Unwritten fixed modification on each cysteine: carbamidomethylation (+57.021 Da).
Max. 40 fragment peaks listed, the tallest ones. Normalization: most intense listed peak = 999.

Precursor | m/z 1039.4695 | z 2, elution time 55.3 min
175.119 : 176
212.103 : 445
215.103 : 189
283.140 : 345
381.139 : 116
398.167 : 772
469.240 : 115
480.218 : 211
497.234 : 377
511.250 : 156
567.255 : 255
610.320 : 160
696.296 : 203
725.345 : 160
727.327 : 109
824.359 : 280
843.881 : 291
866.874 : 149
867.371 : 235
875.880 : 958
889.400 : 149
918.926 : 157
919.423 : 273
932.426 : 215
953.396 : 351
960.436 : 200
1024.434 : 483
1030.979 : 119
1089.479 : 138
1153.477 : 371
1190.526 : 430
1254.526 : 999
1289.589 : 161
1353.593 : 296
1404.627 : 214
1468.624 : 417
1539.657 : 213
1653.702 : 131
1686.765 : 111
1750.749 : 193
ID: VDLPNADVTEAEQESSAM(ox)R
Est. probability: 0.99
Alternatives: -
Modified residues: oxidation on M18 | Formula: C83H136N24O36S | Protein match: Rab11B, RAB family GTPase (Rab11B, D7G6B4) | Protein positions: 144-162 | Order taken from the database: V1-D2, S16-M18
Annotation:
175.119 : 176 y1
212.103 : 445 int(PN)
215.103 : 189 b2
283.140 : 345 int(PNA)
381.139 : 116 unknown
398.167 : 772 int(PNAD)
469.240 : 115 unknown
480.218 : 211 y4
497.234 : 377 int(PNADV)
511.250 : 156 unknown
567.255 : 255 y5
610.320 : 160 b6
696.296 : 203 y6
725.345 : 160 b7
727.327 : 109 unknown
824.359 : 280 y7
843.881 : 291 y16-CH4SO 2+
866.874 : 149 y16-H2O 2+
867.371 : 235 y16-NH3 2+
875.880 : 958 y16 2+
889.400 : 149 y8-CH4SO
918.926 : 157 unknown
919.423 : 273 unknown
932.426 : 215 y17 2+
953.396 : 351 y8
960.436 : 200 y9-CH4SO
1024.434 : 483 y9
1030.979 : 119 unknown
1089.479 : 138 y10-CH4SO
1153.477 : 371 y10
1190.526 : 430 y11-CH4SO
1254.526 : 999 y11
1289.589 : 161 y12-CH4SO
1353.593 : 296 y12
1404.627 : 214 y13-CH4SO
1468.624 : 417 y13
1539.657 : 213 y14
1653.702 : 131 y15
1686.765 : 111 y16-CH4SO
1750.749 : 193 y16

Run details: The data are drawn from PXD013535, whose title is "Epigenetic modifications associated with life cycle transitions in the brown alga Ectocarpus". Source species: Ectocarpus siliculosus. The sample: strain: Ec32; material: histones from isolated nuclei; extract: acid-extracted histones, SDS-PAGE gel band, protease digest. For digestion, trypsin was used. Instrument: Q Exactive HF-X; fragmentation: HCD.